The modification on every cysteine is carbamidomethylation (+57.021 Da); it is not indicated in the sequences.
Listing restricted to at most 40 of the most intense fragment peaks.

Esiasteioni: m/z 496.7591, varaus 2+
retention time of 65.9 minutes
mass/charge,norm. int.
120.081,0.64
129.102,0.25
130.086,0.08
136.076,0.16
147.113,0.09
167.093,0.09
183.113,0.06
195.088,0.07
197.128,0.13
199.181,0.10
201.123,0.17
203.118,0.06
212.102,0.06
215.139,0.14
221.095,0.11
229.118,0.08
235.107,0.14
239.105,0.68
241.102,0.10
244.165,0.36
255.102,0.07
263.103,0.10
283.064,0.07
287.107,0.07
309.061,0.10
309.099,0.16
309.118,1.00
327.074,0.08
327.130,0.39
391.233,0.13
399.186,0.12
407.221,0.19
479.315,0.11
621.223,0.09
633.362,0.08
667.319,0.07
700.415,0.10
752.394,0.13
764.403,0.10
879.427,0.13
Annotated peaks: 120.081 immonium F | 129.102 y1-H2O | 130.086 y1-NH3 | 147.113 y1 | 201.123 a2 | 229.118 b2 | 244.165 y2 | 391.233 y3 | 633.362 y5 | 764.403 y6 | 879.427 y7
Ranking:
#1 IDMIEFPK | secure, 99%
Modifications: none
Matched intensity: 31%
Backbone bonds with an ion: 6 of 7
Species: Homo sapiens
Specificity: one end was not made by the enzyme
Residues the ladder does not order: I4-E5

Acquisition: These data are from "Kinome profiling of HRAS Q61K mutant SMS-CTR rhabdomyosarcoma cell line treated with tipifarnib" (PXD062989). The sample analysed here came from Homo sapiens. Conditions of this sample: strain: SMS-CTR; material: rhabdomyosarcoma cell line; genotype: HRAS Q61K mutant; extract: multiplexed kinase inhibitor bead enrichment. Digestion: trypsin. Mass spectrometer Q Exactive HF, fragmentation HCD.